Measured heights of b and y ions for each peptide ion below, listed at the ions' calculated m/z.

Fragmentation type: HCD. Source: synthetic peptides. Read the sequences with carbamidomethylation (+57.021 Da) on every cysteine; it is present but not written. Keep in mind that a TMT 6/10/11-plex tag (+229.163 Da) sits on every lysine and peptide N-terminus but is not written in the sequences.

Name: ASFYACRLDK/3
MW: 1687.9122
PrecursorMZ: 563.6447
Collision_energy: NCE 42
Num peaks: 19
301.2073 33 b1
376.2757 100 y1
380.7476 6 y4^2
388.2393 35 b2
460.7629 3 y5^2
491.3027 52 y2
496.2814 5 y6^2
535.3077 82 b3
543.2736 18 b7^2
577.8131 5 y7^2
599.8157 3 b8^2
604.3867 44 y3
651.3473 8 y8^2
657.3291 30 b9^2
694.8633 21 y9^2
698.3711 53 b4
769.4082 30 b5
929.4388 7 b6
1085.5399 3 b7

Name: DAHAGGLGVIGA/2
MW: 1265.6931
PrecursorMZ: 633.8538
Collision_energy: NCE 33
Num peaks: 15
260.1605 3 y3
345.1971 2 b1
369.6902 30 b6^2
416.2343 2 b2
426.2403 17 y10^2
454.7430 100 b8^2
504.2772 17 b9^2
553.2932 6 b3
560.8193 2 b10^2
624.3303 3 b4
681.3517 1 b5
738.3732 3 b6
851.4573 2 b7
908.4788 5 b8
1007.5472 3 b9

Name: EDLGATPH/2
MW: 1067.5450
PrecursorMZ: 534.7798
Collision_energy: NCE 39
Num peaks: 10
156.0768 92 y1
253.1295 100 y2
354.1772 2 y3
359.2128 12 b1
474.2397 54 b2
587.3238 21 b3
595.3198 1 y6
644.3453 68 b4
715.3824 86 b5
816.4301 41 b6

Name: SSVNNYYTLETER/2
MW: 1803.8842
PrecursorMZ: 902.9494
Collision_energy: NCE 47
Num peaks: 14
175.1190 100 y1
304.1616 13 y2
317.2022 59 b1
404.2343 67 b2
405.2092 16 y3
503.3027 24 b3
534.2518 4 y4
617.3456 33 b4
647.3359 3 y5
731.3885 39 b5
748.3835 2 y6
894.4518 8 b6
911.4469 2 y7
1057.5151 1 b7

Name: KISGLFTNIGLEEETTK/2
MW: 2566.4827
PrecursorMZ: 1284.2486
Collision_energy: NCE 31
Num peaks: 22
376.2757 76 y1
477.3234 42 y2
578.3711 61 y3
587.4281 87 b1
700.5121 54 b2
707.4137 41 y4
787.5442 20 b3
802.0028 13 b11^2
836.4563 39 y5
957.6497 38 b5
965.4989 21 y6
1078.5829 19 y7
1104.7181 42 b6
1135.6044 100 y8
1248.6885 34 y9
1319.8087 35 b8
1362.7314 15 y10
1432.8928 54 b9
1463.7791 23 y11
1489.9143 16 b10
1610.8475 20 y12
1867.9850 18 y15

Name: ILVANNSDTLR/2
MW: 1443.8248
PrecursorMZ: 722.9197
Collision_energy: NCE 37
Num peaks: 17
175.1190 100 y1
288.2030 15 y2
343.2543 42 b1
389.2507 43 y3
456.3383 38 b2
504.2776 3 y4
555.4067 26 b3
626.4438 15 b4
705.3526 3 y6
740.4868 8 b5
819.3955 5 y7
854.5297 5 b6
890.4326 18 y8
989.5010 18 y9
1056.5887 14 b8
1102.5851 74 y10
1157.6364 5 b9

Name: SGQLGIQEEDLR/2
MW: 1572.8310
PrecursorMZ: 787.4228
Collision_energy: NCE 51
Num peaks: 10
175.1190 96 y1
288.2030 100 y2
317.2022 23 b1
374.2237 28 b2
403.2299 3 y3
502.2823 66 b3
532.2725 2 y4
615.3663 17 b4
672.3878 34 b5
785.4719 3 b6

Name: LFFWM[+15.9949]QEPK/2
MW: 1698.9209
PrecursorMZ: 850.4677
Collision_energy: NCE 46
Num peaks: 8
343.2543 98 b1
376.2757 24 y1
473.3285 100 y2
490.3227 72 b2
602.3711 7 y3
637.3911 39 b3
730.4297 5 y4
823.4704 14 b4

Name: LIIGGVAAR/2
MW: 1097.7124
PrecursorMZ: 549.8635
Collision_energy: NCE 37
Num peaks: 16
175.1190 65 y1
246.1561 4 y2
317.1932 4 y3
343.2543 75 b1
416.2616 3 y4
456.3383 57 b2
473.2831 6 y5
530.3045 42 y6
569.4224 26 b3
626.4438 12 b4
643.3886 62 y7
683.4653 95 b5
756.4727 100 y8
782.5338 69 b6
853.5709 54 b7
924.6080 26 b8